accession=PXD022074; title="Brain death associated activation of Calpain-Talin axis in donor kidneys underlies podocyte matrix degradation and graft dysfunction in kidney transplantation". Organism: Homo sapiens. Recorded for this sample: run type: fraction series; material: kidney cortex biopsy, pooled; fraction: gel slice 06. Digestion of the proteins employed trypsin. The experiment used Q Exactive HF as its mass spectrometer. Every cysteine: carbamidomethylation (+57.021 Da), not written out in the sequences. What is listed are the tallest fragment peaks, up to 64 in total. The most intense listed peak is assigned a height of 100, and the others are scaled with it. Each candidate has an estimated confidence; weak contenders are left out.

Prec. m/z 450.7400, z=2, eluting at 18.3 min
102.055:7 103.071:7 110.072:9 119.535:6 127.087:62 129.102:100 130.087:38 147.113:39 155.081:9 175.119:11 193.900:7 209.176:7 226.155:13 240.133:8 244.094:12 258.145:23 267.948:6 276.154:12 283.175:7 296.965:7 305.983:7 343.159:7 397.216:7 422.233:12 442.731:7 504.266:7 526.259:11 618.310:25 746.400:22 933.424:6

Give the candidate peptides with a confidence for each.
  GPKNEVEK (high, 90%)

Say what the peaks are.
102.055 -> immonium E; 127.087 -> a2; 129.102 -> y1-H2O; 130.087 -> y1-NH3; 147.113 -> y1; 155.081 -> b2; 226.155 -> int(PK); 244.094 -> int(NE); 258.145 -> y2-H2O; 276.154 -> y2; 283.175 -> b3; 343.159 -> int(NEV); 397.216 -> b4; 422.233 -> y7^2; 504.266 -> y4; 526.259 -> b5; 618.310 -> y5; 746.400 -> y6

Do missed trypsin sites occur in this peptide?
missed=1; after K3.

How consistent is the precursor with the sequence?
Computed m/z 450.7429, giving -6.4 ppm error.

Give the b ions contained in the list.
b2, b3, b4 and b5.